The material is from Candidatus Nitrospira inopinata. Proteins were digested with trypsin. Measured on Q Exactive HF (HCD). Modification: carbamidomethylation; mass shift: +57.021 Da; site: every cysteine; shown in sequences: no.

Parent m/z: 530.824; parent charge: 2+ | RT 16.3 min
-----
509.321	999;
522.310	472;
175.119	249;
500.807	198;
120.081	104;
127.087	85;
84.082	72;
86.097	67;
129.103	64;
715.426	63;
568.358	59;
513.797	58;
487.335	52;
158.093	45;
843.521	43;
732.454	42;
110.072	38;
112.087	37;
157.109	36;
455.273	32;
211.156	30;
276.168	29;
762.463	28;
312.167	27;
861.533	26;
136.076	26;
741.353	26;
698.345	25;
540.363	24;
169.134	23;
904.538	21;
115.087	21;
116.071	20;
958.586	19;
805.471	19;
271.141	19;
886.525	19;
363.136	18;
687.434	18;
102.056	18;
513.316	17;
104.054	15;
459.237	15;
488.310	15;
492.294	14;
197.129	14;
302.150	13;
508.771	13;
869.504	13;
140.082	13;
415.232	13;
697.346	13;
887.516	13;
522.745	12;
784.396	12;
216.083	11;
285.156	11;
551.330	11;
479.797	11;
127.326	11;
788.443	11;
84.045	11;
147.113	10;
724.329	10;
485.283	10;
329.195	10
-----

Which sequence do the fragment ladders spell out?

The precursor at m/z 530.824 with charge 2+ has a neutral mass of 1059.633 Da.

y ions read from the C-terminal end; the starting point is water plus a proton (19.018):
y1 175.119: +156.101 = R
y? 805.471: +630.352 = a stretch that the mass alone does not identify
y? 904.538: +99.067 = V
Taking the last y ion from MH+ leaves 156.10 = R

b series from the N-terminal end, starting value H+ (1.007):
b? 455.273: +454.266 = a stretch that the mass alone does not identify
b? 568.358: +113.085 = L/I
b? 715.426: +147.068 = F
b? 886.525: +171.099 = K(+43.01)
Interval from the last b ion to the full peptide (MH+ less H2O): 156.11 = R

The complement of y 805.471 lies 199.10 from b 455.273: possibly A + Q (order not shown)

Putting the steps together: RV<199.10>LFK(+43.01)R. This is not a full sequence. Leu and Ile weigh the same, so both are written L.

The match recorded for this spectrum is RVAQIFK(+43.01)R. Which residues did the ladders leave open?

- AQ: calculated 199.096, observed 199.10
Calculated mass 1059.630 Da; observed 1059.633 Da.

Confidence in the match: 0.90
Peak assignments:
- p-NH3++, 522.310
- y1, 175.119
- Imm-F, 120.081
- Imm-L/I, 86.097
- b6, 715.426
- b5, 568.358
- y1-NH3, 158.093
- Imm-R-NH3, 112.087
- y1-H2O, 157.109
- b4, 455.273
- b5-NH3++, 276.168
- a5, 540.363
- y7, 904.538
- y6, 805.471
- b7, 886.525
- a6, 687.434
- b7-NH3, 869.504
- y7-NH3, 887.516
- b5-NH3, 551.330
- y6-NH3, 788.443
- Imm-Q-NH3, 84.045
- y2-NH3, 329.195